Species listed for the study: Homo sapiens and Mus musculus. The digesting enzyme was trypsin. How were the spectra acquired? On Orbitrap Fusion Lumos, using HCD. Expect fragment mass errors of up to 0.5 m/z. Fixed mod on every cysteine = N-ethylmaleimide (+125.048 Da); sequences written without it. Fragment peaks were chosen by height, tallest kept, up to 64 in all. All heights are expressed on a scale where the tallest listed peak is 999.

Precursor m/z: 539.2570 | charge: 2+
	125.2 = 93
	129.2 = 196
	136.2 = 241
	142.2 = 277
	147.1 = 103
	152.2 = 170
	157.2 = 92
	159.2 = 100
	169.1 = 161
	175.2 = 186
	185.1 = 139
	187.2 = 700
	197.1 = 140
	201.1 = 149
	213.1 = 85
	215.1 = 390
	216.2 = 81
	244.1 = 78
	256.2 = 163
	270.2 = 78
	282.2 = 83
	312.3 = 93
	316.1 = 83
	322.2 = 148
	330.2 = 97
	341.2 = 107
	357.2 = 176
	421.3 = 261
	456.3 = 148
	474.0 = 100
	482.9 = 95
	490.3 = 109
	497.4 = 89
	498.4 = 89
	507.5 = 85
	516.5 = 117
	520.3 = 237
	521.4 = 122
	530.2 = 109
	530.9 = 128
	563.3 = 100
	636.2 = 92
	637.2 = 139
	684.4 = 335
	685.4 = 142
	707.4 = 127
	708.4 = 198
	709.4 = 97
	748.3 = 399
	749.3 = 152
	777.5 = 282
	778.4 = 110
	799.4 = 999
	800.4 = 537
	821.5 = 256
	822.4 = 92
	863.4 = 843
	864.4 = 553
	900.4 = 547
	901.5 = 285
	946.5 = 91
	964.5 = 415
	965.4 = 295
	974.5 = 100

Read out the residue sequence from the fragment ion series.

The uncharged mass of the precursor at m/z 539.2570 (2+) is 1076.499 Da.

y ladder, starting at 19.018 for water plus a proton, read from the C-terminus:
y1 175.2: +156.2 = R
y2 322.2: +147.0 = maybe F, or M(+15.99)
y3 421.3: +99.1 = V
y4 520.3: +99.0 = V
y5 748.3: +228.0 = C(+125.05)
y6 863.4: +115.1 = D
y7 964.5: +101.1 = T
Whole peptide (MH+) minus the last y ion: 113.0 = L/I

From the N-terminus, the b series, with one proton (1.007) as its origin:
b2 215.1: +214.1 = perhaps D + V, or L/I + T (order unknown)
b3 330.2: +115.1 = D

Combined: LTDCVV[gap 147.0]R. These steps give only the mass of each gap. Each L may be isoleucine.

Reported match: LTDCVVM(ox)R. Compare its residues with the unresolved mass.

147.0 Da is M(ox), whose residues add up to 147.035.
Its calculated mass is 1076.499 Da, and the precursor gives 1076.499.

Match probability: 99%
Identified fragments: 157.2 -> y1-H2O; 175.2 -> y1; 187.2 -> a2; 197.1 -> b2-H2O; 215.1 -> b2; 312.3 -> b3-H2O; 322.2 -> y2; 330.2 -> b3; 421.3 -> y3; 482.9 -> y7²⁺; 520.3 -> y4; 748.3 -> y5; 749.3 -> y5 iso1; 863.4 -> y6; 864.4 -> y6 iso1; 946.5 -> y7-H2O; 964.5 -> y7; 965.4 -> y7 iso1